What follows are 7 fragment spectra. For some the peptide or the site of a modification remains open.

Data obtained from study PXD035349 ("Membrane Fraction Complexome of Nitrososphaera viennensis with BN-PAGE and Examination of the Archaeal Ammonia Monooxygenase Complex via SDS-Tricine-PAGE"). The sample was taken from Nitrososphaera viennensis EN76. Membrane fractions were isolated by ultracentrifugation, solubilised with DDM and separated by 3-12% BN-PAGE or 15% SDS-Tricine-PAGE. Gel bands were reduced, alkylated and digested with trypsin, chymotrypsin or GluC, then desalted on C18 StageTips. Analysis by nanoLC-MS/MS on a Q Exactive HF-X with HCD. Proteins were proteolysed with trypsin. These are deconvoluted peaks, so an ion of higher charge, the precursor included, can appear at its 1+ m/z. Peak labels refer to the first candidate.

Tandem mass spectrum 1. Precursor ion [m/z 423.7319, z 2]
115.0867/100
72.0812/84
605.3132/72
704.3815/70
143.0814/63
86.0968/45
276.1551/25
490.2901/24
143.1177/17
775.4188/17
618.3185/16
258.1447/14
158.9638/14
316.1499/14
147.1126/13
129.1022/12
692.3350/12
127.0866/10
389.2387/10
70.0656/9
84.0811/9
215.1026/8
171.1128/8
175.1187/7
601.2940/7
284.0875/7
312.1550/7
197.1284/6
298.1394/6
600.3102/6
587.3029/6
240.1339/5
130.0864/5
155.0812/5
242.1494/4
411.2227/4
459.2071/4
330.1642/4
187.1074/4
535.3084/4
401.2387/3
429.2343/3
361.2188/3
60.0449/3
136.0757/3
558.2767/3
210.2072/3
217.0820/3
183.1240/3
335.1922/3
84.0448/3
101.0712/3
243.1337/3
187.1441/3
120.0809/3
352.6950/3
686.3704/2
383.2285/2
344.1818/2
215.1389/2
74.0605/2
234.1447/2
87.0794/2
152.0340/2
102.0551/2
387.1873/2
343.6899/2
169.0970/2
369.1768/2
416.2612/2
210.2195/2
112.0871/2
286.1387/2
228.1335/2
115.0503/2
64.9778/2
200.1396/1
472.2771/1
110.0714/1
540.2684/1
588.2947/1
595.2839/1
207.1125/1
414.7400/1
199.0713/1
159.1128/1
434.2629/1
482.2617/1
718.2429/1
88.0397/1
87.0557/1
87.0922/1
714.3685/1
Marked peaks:
| m/z | ion |
|---|---|
| 147.1126 | y1 +K |
| 276.1551 | y2 +E |
| 389.2387 | y3 +I |
| 490.2901 | y4 +T |
| 605.3132 | y5 +D |
| 704.3815 | y6 +V |
| 352.6950 | y6^2+ |
| 775.4188 | y7 +A |
| 143.0814 | b2 +AA |
| 242.1494 | b3 +V |
| 129.1022 | y1-H2O |
| 130.0864 | y1-NH3 |
| 258.1447 | y2-H2O |
| 472.2771 | y4-H2O |
| 587.3029 | y5-H2O |
| 686.3704 | y6-H2O |
| 343.6899 | y6-H2O^2+ |
| 344.1818 | y6-NH3^2+ |
| 115.0867 | a2 |
| 143.1177 | AV-CO internal |
| 171.1128 | AV internal |
| 187.1074 | VD-CO internal |
| 187.1441 | TI-CO internal |
| 197.1284 | TI-H2O internal |
| 199.0713 | DT-H2O internal |
| 215.1026 | VD internal |
| 215.1389 | TI internal |
| 217.0820 | DT internal |
| 243.1337 | IE internal |
| 286.1387 | AVD internal |
| 298.1394 | VDT-H2O internal |
| 312.1550 | DTI-H2O internal |
| 316.1499 | VDT internal |
| 330.1642 | DTI internal |
| 387.1873 | AVDT internal |
| 429.2343 | VDTI internal |
| 459.2071 | DTIE internal |
| 72.0812 | imm(V) |
| 74.0605 | imm(T) |
| 84.0448 | imm(E-H2O) |
| 84.0811 | imm(K-NH3) |
| 86.0968 | imm(L/I) |
| 88.0397 | imm(D) |
| 102.0551 | imm(E) |
Best hit: AAVDTIEK [secure, 99%]
Monoisotopic mass: 845.4494 Da; Precursor mass error: -0.2 ppm

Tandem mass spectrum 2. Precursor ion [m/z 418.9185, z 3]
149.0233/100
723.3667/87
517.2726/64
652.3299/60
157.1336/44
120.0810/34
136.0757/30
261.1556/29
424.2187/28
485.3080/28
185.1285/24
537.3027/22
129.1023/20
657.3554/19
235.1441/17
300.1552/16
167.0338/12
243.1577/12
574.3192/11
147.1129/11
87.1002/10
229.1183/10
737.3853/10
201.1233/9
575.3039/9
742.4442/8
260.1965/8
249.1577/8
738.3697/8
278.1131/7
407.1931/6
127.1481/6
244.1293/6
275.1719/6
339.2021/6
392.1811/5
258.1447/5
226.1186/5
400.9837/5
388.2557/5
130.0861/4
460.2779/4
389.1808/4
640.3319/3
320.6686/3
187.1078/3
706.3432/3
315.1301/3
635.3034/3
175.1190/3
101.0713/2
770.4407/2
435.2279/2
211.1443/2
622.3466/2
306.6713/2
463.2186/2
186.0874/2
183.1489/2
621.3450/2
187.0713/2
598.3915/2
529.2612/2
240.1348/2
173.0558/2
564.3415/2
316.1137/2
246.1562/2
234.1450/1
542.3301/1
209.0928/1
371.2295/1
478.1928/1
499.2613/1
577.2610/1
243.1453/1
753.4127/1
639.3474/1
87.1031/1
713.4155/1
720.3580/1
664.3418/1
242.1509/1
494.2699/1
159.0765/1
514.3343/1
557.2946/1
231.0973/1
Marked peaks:
| m/z | ion |
|---|---|
| 147.1129 | y1 +K |
| 275.1719 | y2 +Q |
| 388.2557 | y3 +L |
| 485.3080 | y4 +P |
| 243.1577 | y4^2+ |
| 598.3915 | y5 +I |
| 713.4155 | y6 +D |
| 129.1023 | b2^2+ +KK |
| 542.3301 | b5 +DGI |
| 657.3554 | b6 +D |
| 770.4407 | b7 +I |
| 130.0861 | y1-NH3 |
| 258.1447 | y2-NH3 |
| 371.2295 | y3-NH3 |
| 639.3474 | b6-H2O |
| 640.3319 | b6-NH3 |
| 320.6686 | b6-NH3^2+ |
| 753.4127 | b7-NH3 |
| 514.3343 | a5 |
| 742.4442 | a7 |
| 101.0713 | imm(Q) |
Best hit: KKDGIDIPLQK [probable, 90%]
Monoisotopic mass: 1253.7343 Da; Precursor mass error: -0.5 ppm

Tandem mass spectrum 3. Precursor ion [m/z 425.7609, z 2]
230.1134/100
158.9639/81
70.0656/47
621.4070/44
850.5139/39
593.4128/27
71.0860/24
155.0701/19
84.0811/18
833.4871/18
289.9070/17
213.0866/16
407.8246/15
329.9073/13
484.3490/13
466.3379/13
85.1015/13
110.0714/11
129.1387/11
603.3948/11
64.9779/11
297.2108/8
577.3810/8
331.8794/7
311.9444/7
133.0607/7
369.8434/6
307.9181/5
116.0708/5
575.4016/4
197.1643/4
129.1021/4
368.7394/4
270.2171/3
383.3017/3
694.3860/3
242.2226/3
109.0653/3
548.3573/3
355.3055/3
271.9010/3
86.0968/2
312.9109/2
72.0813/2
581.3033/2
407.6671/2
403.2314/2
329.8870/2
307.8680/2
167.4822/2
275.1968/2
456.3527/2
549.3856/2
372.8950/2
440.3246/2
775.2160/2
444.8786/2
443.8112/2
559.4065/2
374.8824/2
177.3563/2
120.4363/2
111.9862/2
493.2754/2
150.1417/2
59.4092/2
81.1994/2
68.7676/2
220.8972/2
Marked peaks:
| m/z | ion |
|---|---|
| 621.4070 | y5 |
| 230.1134 | b3 +SAA |
| 129.1021 | y1-H2O |
| 850.5139 | precursor |
| 84.0811 | imm(K-NH3) |
Best hit: SAAFAKKK [outside chance, 35%]; none of these [favoured, 65%]

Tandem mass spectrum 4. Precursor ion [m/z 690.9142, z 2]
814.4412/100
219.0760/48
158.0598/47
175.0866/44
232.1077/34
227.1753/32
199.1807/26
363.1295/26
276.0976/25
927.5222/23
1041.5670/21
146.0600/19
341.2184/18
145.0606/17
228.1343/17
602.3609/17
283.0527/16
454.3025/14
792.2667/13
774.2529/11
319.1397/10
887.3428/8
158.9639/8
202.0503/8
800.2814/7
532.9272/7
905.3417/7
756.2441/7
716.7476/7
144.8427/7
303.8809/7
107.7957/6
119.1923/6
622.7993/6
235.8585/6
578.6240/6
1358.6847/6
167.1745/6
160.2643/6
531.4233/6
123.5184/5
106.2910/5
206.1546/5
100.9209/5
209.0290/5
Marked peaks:
| m/z | ion |
|---|---|
| 602.3609 | y5 |
| 814.4412 | y7 +PD |
| 927.5222 | y8 +L |
| 1041.5670 | y9 +N |
| 227.1753 | b2 +LL |
| 454.3025 | b4 +IN |
| 199.1807 | a2 |
| 341.2184 | LIN internal |
Best hit: LLINLPDSLLNR [probable, 90%]
Monoisotopic mass: 1379.8136 Da; Precursor mass error: +0.1 ppm

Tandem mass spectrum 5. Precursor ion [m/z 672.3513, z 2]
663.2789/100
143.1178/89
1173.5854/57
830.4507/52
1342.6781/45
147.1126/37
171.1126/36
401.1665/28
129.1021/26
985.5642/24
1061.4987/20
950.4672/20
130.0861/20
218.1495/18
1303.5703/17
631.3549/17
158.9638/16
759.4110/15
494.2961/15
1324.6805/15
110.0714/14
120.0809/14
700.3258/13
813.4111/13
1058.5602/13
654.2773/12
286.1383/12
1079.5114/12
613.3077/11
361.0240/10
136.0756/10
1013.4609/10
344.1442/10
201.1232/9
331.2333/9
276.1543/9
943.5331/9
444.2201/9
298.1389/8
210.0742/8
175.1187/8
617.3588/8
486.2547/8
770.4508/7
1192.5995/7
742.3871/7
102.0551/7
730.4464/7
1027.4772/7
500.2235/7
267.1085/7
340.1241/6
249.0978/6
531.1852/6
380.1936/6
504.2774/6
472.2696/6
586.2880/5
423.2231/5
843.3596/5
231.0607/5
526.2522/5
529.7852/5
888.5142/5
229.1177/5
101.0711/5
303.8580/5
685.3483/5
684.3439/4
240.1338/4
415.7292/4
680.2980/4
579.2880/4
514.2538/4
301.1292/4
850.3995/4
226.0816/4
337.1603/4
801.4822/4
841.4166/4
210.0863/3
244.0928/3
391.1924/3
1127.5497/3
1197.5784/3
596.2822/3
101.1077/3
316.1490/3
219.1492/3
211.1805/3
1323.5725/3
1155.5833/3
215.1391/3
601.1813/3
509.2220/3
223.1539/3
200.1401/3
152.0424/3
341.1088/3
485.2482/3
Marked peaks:
| m/z | ion |
|---|---|
| 147.1126 | y1 +K |
| 218.1495 | y2 +A |
| 331.2333 | y3 +L |
| 494.2961 | y4 +Y |
| 631.3549 | y5 +H |
| 759.4110 | y6 +Q |
| 830.4507 | y7 +A |
| 415.7292 | y7^2+ |
| 943.5331 | y8 +I |
| 472.2696 | y8^2+ |
| 1058.5602 | y9 +D |
| 529.7852 | y9^2+ |
| 1173.5854 | y10 +D |
| 171.1126 | b2 +GI |
| 286.1383 | b3 +D |
| 401.1665 | b4 +D |
| 514.2538 | b5 +I |
| 850.3995 | b8 +AQH |
| 1013.4609 | b9 +Y |
| 1197.5784 | b11 +LA |
| 129.1021 | y1-H2O |
| 130.0861 | y1-NH3 |
| 200.1401 | y2-H2O |
| 201.1232 | y2-NH3 |
| 742.3871 | y6-NH3 |
| 1155.5833 | y10-H2O |
| 143.1178 | a2 |
| 486.2547 | a5 |
| 229.1177 | ID internal |
| 231.0607 | DD internal |
| 301.1292 | HY internal |
| 337.1603 | AQH internal |
| 344.1442 | IDD internal |
| 485.2482 | HYLA internal |
| 500.2235 | AQHY internal |
| 101.0711 | imm(Q) |
| 101.1077 | imm(K) |
| 110.0714 | imm(H) |
| 136.0756 | imm(Y) |
Best hit: GIDDIAQHYLAK [secure, 99%]
Monoisotopic mass: 1342.6881 Da; Precursor mass error: -0.1 ppm

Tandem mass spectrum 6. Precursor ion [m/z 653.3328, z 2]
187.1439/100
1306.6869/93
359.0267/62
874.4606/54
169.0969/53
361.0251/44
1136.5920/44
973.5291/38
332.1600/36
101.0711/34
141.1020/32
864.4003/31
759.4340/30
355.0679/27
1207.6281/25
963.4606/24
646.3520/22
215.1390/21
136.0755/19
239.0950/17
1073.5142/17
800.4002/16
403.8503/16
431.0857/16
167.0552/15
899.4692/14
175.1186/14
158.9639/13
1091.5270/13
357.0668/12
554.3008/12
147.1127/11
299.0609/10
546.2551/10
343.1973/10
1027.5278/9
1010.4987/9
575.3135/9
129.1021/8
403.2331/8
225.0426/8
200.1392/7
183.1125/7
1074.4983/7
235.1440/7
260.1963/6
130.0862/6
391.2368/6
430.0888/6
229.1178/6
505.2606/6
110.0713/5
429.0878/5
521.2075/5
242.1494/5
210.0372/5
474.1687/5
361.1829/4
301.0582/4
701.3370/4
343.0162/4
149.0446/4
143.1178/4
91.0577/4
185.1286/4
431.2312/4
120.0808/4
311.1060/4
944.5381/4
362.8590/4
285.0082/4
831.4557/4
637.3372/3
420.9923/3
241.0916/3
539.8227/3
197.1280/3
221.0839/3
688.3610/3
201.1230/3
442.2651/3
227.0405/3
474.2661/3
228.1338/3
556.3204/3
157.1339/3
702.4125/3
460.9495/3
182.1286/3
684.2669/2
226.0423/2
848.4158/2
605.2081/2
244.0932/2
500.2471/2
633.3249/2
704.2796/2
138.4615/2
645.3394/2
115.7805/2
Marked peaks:
| m/z | ion |
|---|---|
| 147.1127 | y1 +K |
| 260.1963 | y2 +I |
| 391.2368 | y3 +M |
| 554.3008 | y4 +Y |
| 701.3370 | y5 +M(ox) |
| 864.4003 | y6 +Y |
| 963.4606 | y7 +V |
| 1091.5270 | y8 +Q |
| 215.1390 | b2 +TL |
| 343.1973 | b3 +Q |
| 442.2651 | b4 +V |
| 129.1021 | y1-H2O |
| 130.0862 | y1-NH3 |
| 637.3372 | y5-CH4SO |
| 800.4002 | y6-CH4SO |
| 899.4692 | y7-CH4SO |
| 1027.5278 | y8-CH4SO |
| 1074.4983 | y8-NH3 |
| 197.1280 | b2-H2O |
| 187.1439 | a2 |
| 474.1687 | YM(ox)Y internal |
| 605.2081 | YM(ox)YM internal |
| 101.0711 | imm(Q) |
| 136.0755 | imm(Y) |
Best hit: TLQVYM(ox)YMIK [secure, 99%]
Monoisotopic mass: 1304.6509 Da; Precursor mass error: +0.1 ppm

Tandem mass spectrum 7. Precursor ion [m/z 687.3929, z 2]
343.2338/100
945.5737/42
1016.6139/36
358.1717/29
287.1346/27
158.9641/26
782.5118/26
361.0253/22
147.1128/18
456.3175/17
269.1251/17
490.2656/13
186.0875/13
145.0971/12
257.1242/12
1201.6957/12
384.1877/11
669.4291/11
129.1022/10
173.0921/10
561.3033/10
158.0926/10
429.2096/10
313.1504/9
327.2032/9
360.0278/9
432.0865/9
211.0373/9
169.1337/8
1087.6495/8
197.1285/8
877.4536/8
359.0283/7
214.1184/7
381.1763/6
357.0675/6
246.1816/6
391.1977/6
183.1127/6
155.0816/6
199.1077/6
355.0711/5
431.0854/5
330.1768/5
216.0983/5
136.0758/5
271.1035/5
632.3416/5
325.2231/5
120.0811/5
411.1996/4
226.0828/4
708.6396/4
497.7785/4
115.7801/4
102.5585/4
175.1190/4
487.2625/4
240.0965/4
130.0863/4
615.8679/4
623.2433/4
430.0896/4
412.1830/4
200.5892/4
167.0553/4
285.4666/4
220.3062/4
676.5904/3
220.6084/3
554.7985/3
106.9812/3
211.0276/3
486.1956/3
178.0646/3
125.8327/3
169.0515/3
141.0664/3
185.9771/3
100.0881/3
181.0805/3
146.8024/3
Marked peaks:
| m/z | ion |
|---|---|
| 147.1128 | y1 +K |
| 246.1816 | y2 +V |
| 343.2338 | y3 +P |
| 456.3175 | y4 +I |
| 669.4291 | y6 +NV |
| 782.5118 | y7 +L |
| 945.5737 | y8 +Y |
| 1016.6139 | y9 +A |
| 1087.6495 | y10 +A |
| 1201.6957 | y11 +N |
| 173.0921 | b2 +AT |
| 287.1346 | b3 +N |
| 358.1717 | b4 +A |
| 429.2096 | b5 +A |
| 129.1022 | y1-H2O |
| 130.0863 | y1-NH3 |
| 325.2231 | y3-H2O |
| 155.0816 | b2-H2O |
| 269.1251 | b3-H2O |
| 411.1996 | b5-H2O |
| 412.1830 | b5-NH3 |
| 145.0971 | a2 |
| 330.1768 | a4 |
| 158.0926 | NA-CO internal |
| 169.1337 | PV-CO internal |
| 186.0875 | NA internal |
| 197.1285 | PV internal |
| 214.1184 | NV internal |
| 216.0983 | TN internal |
| 257.1242 | NAA internal |
| 327.2032 | LNV internal |
| 391.1977 | YLN internal |
| 490.2656 | YLNV internal |
| 136.0758 | imm(Y) |
Best hit: ATNAAYLNVIPVK [secure, 99%]
Monoisotopic mass: 1372.7715 Da; Precursor mass error: -0.1 ppm